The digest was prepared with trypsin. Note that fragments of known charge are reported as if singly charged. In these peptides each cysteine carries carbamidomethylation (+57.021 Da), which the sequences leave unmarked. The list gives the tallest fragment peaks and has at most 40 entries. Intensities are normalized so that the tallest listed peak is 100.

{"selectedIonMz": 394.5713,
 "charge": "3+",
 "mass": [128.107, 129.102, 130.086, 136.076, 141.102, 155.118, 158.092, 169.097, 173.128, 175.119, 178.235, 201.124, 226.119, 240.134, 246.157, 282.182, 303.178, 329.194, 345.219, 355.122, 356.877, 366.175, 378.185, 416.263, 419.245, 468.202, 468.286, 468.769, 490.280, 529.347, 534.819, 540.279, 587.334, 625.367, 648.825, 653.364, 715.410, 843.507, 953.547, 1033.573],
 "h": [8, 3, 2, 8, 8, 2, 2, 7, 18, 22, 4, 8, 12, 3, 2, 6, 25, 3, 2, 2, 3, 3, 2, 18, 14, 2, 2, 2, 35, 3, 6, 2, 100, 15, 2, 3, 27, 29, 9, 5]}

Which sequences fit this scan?
LPQKGEILGAR (prob. 0.99)

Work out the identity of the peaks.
{"175.119": "y1", "246.157": "y2", "303.178": "y3", "416.263": "y4", "529.347": "y5", "715.410": "y7", "843.507": "y8", "356.877": "y10^3", "653.364": "b6", "158.092": "y1-NH3", "953.547": "y9-H2O", "625.367": "a6", "540.279": "internal PQKGE"}